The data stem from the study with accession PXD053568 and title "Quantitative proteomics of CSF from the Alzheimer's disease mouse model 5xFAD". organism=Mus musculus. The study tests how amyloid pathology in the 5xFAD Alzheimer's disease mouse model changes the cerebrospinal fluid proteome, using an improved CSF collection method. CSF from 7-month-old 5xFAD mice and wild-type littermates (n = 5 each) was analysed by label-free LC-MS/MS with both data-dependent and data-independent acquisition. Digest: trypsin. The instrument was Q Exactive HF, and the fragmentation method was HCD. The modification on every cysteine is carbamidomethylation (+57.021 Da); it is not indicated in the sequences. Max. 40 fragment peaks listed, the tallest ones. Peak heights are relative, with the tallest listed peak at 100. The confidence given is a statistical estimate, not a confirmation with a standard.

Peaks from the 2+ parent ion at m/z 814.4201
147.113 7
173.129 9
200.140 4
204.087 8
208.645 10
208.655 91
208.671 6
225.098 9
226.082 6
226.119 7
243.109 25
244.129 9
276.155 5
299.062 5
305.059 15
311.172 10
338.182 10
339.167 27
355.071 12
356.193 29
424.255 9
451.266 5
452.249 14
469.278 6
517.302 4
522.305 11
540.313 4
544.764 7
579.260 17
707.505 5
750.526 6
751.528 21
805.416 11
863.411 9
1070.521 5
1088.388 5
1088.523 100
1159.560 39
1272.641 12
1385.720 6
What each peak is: 147.113 [y1 +K], 276.155 [y2 +E], 579.260 [y5 +SSE], 863.411 [y8 +NAV], 1088.523 [y10 +PQ], 544.764 [y10(2+)], 1159.560 [y11 +A], 1272.641 [y12 +L], 1385.720 [y13 +L], 243.109 [b2 +QN], 356.193 [b3 +L], 469.278 [b4 +L], 540.313 [b5 +A], 1070.521 [y10-18], 225.098 [b2-18], 226.082 [b2-17], 338.182 [b3-18], 339.167 [b3-17], 451.266 [b4-18], 452.249 [b4-17], 522.305 [b5-18], 805.416 [precursor-18(2+)], 226.119 [internal PQ]
Proposed peptides:
1. QNLLAPQNAVSSEEK | 99%
Mods: none
Molecular formula: C68H114N20O26
Intensity explained: 62%
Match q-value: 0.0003
Protein: Osteopontin (Spp1, P10923)
Protein's organism: Mus musculus
Residues the ladder does not order: Q1-N2, P6-Q7, N8-V10, S11-E13